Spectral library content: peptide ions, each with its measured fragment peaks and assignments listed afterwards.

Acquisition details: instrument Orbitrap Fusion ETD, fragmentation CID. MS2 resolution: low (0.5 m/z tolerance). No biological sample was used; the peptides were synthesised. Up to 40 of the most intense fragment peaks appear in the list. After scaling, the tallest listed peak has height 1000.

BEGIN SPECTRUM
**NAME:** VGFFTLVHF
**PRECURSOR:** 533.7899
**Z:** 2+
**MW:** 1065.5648
         m/z    rel. int.   assignment
======================================
      259.16          181
      303.11          213        y(2)+
      304.15          216        b(3)+
      387.16          115
      402.17          319        y(3)+
      423.25          212        a(4)+
      442.38          168
      446.78          236
      451.22          344        b(4)+
      455.78          483       y(7)++
      456.52          137
      468.03          189
      475.68           95
      477.40          135
      490.52          100
      498.01          109
      505.40          395
      506.30          193
      511.22          111
      512.07          176
      515.27          707        y(4)+
      516.23          377
      517.22          125
      518.96          143
      519.83           93
      521.82          118
      524.65         1000 parent-H2O++
      525.43          217
      527.37          108
      616.35          659        y(5)+
      617.44          100   y(5)+ iso1
      647.30          114    b(6)-H2O+
      665.33          150        b(6)+
      686.46          120
      763.43          698        y(6)+
      764.43          328
      901.48          136        b(8)+
      910.43          312        y(7)+
      911.45          111   y(7)+ iso1
      967.55          241        y(8)+
END SPECTRUM
Confidence: firm, 99%

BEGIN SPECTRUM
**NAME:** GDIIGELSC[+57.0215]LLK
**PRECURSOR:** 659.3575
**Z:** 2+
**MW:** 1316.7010
         m/z    rel. int.   assignment
======================================
      286.10          210        b(3)+
      371.19           90        a(4)+
      399.26          205        b(4)+
      516.75          157       y(9)++
      528.32          147
      533.33          399        y(4)+
      546.29          126
      567.32          108    b(6)-H2O+
      573.35          124      y(10)++
      585.32          160        b(6)+
      602.49          129
      614.38           86
      620.39          463        y(5)+
      621.42          104   y(5)+ iso1
      623.33          104
      627.43          114
      631.29          450      y(11)++
      637.16          155
      640.36          160
      641.35          510
      642.32          209
      643.63           90
      644.66          132
      645.49          142
      646.98          103
      650.15          516 parent-H2O++
      650.87          123
      698.36          266        b(7)+
      733.40          261        y(6)+
      785.41          292        b(8)+
      862.45          214        y(7)+
      866.59           97
      874.19           86
      875.13           81
      919.49         1000        y(8)+
      920.52          194   y(8)+ iso1
     1032.60          222        y(9)+
     1058.48          123       b(10)+
     1171.58          520       b(11)+
     1172.58          140  b(11)+ iso1
END SPECTRUM
Confidence: firm, 99%

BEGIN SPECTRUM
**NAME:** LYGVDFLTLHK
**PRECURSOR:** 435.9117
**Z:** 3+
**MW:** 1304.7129
         m/z    rel. int.   assignment
======================================
      136.06           63        imm Y
      183.15           11
      249.17          338        a(2)+
      250.10           54
      277.14          148        b(2)+
      278.12           25
      305.18           20
      323.15           10
      351.14           12
      370.84           11
      379.89           84       y(6)++
      386.39           14
      397.29           16
      398.35           11
      408.15           40
      414.02           13
      418.21           50
      419.20           25
      421.56           19
      422.37           13
      427.00           53
      427.79           19
      429.99           14
      486.86           21       y(8)++
      498.31           43        y(4)+
      499.29           12   y(4)+ iso1
      506.50           39   y(9)-H2O++
      515.27         1000       y(9)++
      515.90          824
      532.30           10
      548.20           24        b(5)+
      587.79           13
      596.81          271      y(10)++
      597.46          304
      611.35           14        y(5)+
      662.45           27
      695.31           16        b(6)+
      758.47           11        y(6)+
      873.47           14        y(7)+
END SPECTRUM
Confidence: firm, 99%